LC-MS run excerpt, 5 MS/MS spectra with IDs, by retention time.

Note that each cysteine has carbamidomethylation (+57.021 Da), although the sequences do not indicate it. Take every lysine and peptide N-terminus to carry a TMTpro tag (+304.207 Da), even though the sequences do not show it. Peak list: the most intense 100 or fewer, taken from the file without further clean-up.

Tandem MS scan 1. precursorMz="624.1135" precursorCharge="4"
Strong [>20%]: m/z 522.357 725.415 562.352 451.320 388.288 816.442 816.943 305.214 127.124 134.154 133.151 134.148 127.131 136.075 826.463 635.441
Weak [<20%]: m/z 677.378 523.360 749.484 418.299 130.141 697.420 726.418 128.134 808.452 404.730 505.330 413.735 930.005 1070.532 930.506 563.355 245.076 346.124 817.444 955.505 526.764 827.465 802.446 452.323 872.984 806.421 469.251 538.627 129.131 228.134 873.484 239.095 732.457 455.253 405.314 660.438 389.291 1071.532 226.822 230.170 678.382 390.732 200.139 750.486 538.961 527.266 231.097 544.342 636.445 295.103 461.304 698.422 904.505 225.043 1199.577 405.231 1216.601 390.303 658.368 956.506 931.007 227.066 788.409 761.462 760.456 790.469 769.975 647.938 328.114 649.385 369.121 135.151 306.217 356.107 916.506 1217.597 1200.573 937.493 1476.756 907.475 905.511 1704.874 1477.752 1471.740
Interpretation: LSGYTEDEKLNIAK (confidence 0.99)
Annotation:
  451.320 y1
  522.357 y2
  635.441 y3
  749.484 y4
  647.938 y6²⁺
  769.975 y8²⁺
  418.299 b1
  505.330 b2
  562.352 b3
  725.415 b4
  826.463 b5
  955.505 b6
  1070.532 b7
  1199.577 b8
  816.442 b9²⁺
  872.984 b10²⁺
  930.005 b11²⁺
  732.457 y4-NH3
  761.462 y8-NH3²⁺
  544.342 b3-H2O
  808.452 b5-H2O
  937.493 b6-H2O
  390.303 a1
  697.420 a4
  200.139 internal LN-CO
  227.066 internal ED-H2O
  228.134 internal LN
  231.097 internal TE
  245.076 internal ED
  328.114 internal TED-H2O
  346.124 internal TED
  660.438 internal KLN
  677.378 internal DEK
  806.421 internal EDEK
  136.075 imm Y
  305.214 intact tag
  127.124 reporter ion
  127.131 reporter ion
  128.134 reporter ion
  129.131 reporter ion
  130.141 reporter ion
  133.151 reporter ion
  134.148 reporter ion
  134.154 reporter ion
  135.151 reporter ion
  306.217 intact tag+i
  452.323 y1+i
  523.360 y2+i
  563.355 b3+i
  636.445 y3+i
  678.382 internal DEK+i
  698.422 a4+i
  726.418 b4+i
  750.486 y4+i
  816.943 b9²⁺+i
  817.444 b9²⁺+2i
  827.465 b5+i
  873.484 b10²⁺+i
  930.506 b11²⁺+i
  931.007 b11²⁺+2i
  956.506 b6+i
  1071.532 b7+i
  1200.573 b8+i

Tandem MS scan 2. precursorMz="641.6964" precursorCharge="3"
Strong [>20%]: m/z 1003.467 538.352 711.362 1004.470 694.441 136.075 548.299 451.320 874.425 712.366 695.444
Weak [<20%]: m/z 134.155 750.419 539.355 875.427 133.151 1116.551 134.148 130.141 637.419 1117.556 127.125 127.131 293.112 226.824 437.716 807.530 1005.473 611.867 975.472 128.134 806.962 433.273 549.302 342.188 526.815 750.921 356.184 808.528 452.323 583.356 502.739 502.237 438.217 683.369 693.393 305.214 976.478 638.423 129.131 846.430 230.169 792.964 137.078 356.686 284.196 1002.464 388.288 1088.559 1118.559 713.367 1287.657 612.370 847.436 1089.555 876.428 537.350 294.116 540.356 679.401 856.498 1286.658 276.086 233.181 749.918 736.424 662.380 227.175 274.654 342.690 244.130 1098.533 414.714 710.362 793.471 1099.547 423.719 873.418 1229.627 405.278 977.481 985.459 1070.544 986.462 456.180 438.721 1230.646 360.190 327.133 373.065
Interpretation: QDYYEILGVSK (confidence 0.99)
Annotation:
  451.320 y1
  538.352 y2
  637.419 y3
  694.441 y4
  807.530 y5
  433.273 b1
  548.299 b2
  711.362 b3
  874.425 b4
  1003.467 b5
  1116.551 b6
  1229.627 b7
  1286.658 b8
  985.459 b5-H2O
  1098.533 b6-H2O
  405.278 a1
  683.369 a3
  846.430 a4
  975.472 a5
  1088.559 a6
  227.175 internal IL
  244.130 internal GVS
  284.196 internal ILG
  293.112 internal YE
  327.133 internal YY
  136.075 imm Y
  305.214 intact tag
  127.125 reporter ion
  127.131 reporter ion
  128.134 reporter ion
  129.131 reporter ion
  130.141 reporter ion
  133.151 reporter ion
  134.148 reporter ion
  134.155 reporter ion
  137.078 imm Y+i
  294.116 internal YE+i
  452.323 y1+i
  539.355 y2+i
  540.356 y2+2i
  549.302 b2+i
  638.423 y3+i
  695.444 y4+i
  712.366 b3+i
  713.367 b3+2i
  808.528 y5+i
  847.436 a4+i
  875.427 b4+i
  876.428 b4+2i
  976.478 a5+i
  977.481 a5+2i
  986.462 b5-H2O+i
  1004.470 b5+i
  1005.473 b5+2i
  1089.555 a6+i
  1117.556 b6+i
  1118.559 b6+2i
  1287.657 b8+i

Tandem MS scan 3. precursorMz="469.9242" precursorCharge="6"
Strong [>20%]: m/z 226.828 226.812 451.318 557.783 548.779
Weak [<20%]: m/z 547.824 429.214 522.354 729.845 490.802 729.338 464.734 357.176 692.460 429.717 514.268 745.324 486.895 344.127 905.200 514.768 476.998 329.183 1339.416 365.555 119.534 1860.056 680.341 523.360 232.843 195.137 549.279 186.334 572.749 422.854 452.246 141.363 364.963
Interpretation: HYDHAVSPMDVALDIGPGLAK (confidence 0.90)
Annotation:
  451.318 y1
  522.354 y2
  692.460 y4
  429.214 b4²⁺
  464.734 b5²⁺
  514.268 b6²⁺
  557.783 b7²⁺
  729.338 b10²⁺
  548.779 b7-H2O²⁺
  344.127 internal PMD
  429.717 b4²⁺+i
  514.768 b6²⁺+i
  523.360 y2+i
  549.279 b7-H2O²⁺+i
  729.845 b10²⁺+i

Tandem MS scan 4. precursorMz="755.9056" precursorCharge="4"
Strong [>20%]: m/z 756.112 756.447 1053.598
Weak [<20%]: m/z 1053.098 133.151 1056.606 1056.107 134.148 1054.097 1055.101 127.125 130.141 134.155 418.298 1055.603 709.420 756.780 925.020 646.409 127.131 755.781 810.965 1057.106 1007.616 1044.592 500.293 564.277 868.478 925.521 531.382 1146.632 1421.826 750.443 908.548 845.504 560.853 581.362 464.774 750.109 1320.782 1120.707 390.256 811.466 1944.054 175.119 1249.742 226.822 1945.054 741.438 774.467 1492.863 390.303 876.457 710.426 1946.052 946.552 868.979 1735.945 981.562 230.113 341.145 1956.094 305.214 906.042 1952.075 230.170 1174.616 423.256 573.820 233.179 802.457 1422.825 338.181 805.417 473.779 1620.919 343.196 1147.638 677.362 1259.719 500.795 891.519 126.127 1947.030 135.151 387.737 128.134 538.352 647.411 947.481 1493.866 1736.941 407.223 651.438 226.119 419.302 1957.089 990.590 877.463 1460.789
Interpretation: LYQPQDATTNPSLILNAAQIPEYR (confidence 0.99)
Annotation:
  175.119 y1
  338.181 y2
  564.277 y4
  677.362 y5
  805.417 y6
  876.457 y7
  1174.616 y10
  418.298 b1
  581.362 b2
  709.420 b3
  390.303 a1
  305.214 intact tag
  126.127 reporter ion
  127.125 reporter ion
  127.131 reporter ion
  128.134 reporter ion
  130.141 reporter ion
  133.151 reporter ion
  134.148 reporter ion
  134.155 reporter ion
  135.151 reporter ion
  419.302 b1+i
  710.426 b3+i
  877.463 y7+i
Likely also present: LIDQATAEIVETAKR (3+), giving b2 531.382, b3 646.409, b4 774.467, b5 845.504, y5 908.548, b6 946.552, y6 1007.616, y7 1120.707, b8 1146.632, y8 1249.742, b9 1259.719, y9 1320.782, y10 1421.826, y11 1492.863, y12 1620.919, y13 1735.945

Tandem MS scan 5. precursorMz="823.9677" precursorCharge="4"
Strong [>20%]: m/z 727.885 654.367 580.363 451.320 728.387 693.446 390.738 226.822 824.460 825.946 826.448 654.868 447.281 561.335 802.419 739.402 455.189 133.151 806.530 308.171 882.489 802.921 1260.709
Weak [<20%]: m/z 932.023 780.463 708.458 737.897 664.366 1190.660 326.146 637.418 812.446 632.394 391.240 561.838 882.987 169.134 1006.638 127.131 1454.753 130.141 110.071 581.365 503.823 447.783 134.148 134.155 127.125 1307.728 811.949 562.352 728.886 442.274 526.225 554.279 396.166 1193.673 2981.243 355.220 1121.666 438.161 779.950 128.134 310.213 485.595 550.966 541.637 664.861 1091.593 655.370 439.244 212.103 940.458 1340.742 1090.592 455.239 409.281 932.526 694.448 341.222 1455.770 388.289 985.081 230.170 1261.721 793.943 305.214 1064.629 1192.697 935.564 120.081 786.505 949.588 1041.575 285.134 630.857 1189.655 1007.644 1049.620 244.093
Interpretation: HGPLALIDADM(+15.99)PVIVVAPNNELLEK (confidence 0.99)
Annotation:
  451.320 y1
  580.363 y2
  693.446 y3
  806.530 y4
  1049.620 y6
  1260.709 y8
  630.857 y8²⁺
  442.274 b1
  355.220 b4²⁺
  780.463 b5
  390.738 b5²⁺
  447.281 b6²⁺
  1006.638 b7
  503.823 b7²⁺
  1121.666 b8
  561.335 b8²⁺
  1192.697 b9
  1307.728 b10
  654.367 b10²⁺
  1454.753 b11
  727.885 b11²⁺
  825.946 b13²⁺
  882.489 b14²⁺
  932.023 b15²⁺
  562.352 y2-H2O
  1340.742 y22-NH3²⁺
  212.103 internal PN
  244.093 internal NE
  310.213 internal PVI
  326.146 internal PNN
  409.281 internal PVIV
  455.189 internal PNNE
  110.071 imm H
  305.214 intact tag
  127.125 reporter ion
  127.131 reporter ion
  128.134 reporter ion
  130.141 reporter ion
  133.151 reporter ion
  134.148 reporter ion
  134.155 reporter ion
  391.240 b5²⁺+i
  447.783 b6²⁺+i
  561.838 b8²⁺+i
  581.365 y2+i
  654.868 b10²⁺+i
  655.370 b10²⁺+2i
  694.448 y3+i
  728.387 b11²⁺+i
  728.886 b11²⁺+2i
  826.448 b13²⁺+i
  882.987 b14²⁺+i
  932.526 b15²⁺+i
  1007.644 b7+i
  1261.721 y8+i

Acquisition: For digestion, trypsin was used. The instrument used was Orbitrap Fusion Lumos.